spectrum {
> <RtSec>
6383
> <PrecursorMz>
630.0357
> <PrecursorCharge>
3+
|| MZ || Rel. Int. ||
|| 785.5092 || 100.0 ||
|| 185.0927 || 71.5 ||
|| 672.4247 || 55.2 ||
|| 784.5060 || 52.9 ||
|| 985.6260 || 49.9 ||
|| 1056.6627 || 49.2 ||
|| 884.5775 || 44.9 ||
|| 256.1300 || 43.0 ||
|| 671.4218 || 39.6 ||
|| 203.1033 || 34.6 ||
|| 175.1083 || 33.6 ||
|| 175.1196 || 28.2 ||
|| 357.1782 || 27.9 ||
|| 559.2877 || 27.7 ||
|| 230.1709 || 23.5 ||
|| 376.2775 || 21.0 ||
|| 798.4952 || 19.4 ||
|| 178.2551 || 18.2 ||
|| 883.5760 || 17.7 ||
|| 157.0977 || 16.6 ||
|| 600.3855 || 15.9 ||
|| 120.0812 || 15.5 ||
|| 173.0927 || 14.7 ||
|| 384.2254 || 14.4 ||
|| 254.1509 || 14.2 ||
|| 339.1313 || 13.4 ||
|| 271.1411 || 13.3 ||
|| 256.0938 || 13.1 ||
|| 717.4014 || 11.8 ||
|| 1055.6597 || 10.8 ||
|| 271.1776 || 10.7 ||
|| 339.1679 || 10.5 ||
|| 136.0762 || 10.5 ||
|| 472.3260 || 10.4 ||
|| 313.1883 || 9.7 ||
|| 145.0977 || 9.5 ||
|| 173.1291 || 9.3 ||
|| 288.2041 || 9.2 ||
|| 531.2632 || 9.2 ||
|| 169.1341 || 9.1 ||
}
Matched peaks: {"intact tag": 230.1709, "y1": 376.2775, "y4": 717.4014, "b5": 798.4952}
First choice: (tmt)-LLEVNIIM(ox)PDEK(tmt)
Certainty: very likely, 90%
Chemical formula: C79[13C]8H148N16[15N]2O25S
Precursor error: +3.2 ppm
Explained intensity: 7%
Cleavages seen: 3 of 11
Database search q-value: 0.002
From protein: Transcriptional regulator, GntR family (Dhaf_3880, B8FSA8)
Residues: 102-113
Stretches of unproven order: L1-N5, I6-M8, P9-E11

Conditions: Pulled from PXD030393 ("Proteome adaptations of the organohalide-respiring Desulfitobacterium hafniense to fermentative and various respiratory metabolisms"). The sample material stems from Desulfitobacterium hafniense DCB-2. The sample: strain: DCB-2; material: cells; extract: OFF-Gel peptide fraction; fraction: 01. The proteins were cleaved with trypsin. The mass spectrometer used was Orbitrap Fusion Lumos, with HCD as the fragmentation method.